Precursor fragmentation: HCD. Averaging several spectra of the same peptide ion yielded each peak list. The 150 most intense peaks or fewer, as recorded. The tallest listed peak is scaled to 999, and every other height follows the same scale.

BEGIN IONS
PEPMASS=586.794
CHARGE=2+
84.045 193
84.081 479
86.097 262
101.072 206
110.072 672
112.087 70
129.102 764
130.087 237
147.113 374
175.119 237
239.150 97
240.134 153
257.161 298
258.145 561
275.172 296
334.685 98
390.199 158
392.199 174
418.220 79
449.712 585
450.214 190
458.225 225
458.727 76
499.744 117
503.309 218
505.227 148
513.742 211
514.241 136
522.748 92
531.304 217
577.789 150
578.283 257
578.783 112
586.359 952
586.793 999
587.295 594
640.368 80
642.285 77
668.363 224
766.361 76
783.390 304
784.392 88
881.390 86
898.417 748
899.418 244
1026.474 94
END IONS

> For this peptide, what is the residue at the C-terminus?
The residue is lysine (K).

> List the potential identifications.
RFNIHDDQK
Confidence: high, 99%

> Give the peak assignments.
y1 = 147.113, y2 = 275.172, y3 = 390.199, y4 = 505.227, y5 = 642.285, b3 = 418.220, b4 = 531.304, b5 = 668.363, b5++ = 334.685, b6 = 783.390, b6++ = 392.199, b7 = 898.417, b7++ = 449.712, b8 = 1026.474, b8++ = 513.742, y1-H2O = 129.102, y1-NH3 = 130.087, y2-H2O = 257.161, y2-NH3 = 258.145, y8-H2O++ = 499.744, b6-NH3 = 766.361, b7-NH3 = 881.390, a4 = 503.309, a5 = 640.368, prec-H2O++ = 577.789, prec-NH3++ = 578.283, prec++ = 586.793, imm Q-NH3 = 84.045, imm K-NH3 = 84.081, imm L/I = 86.097, imm Q = 101.072, imm H = 110.072, imm R-NH3 = 112.087, b7++ 13C = 450.214, b8++ 13C = 514.241, prec-NH3++ 13C = 578.783, prec++ 13C = 587.295, b6 13C = 784.392, b7 13C = 899.418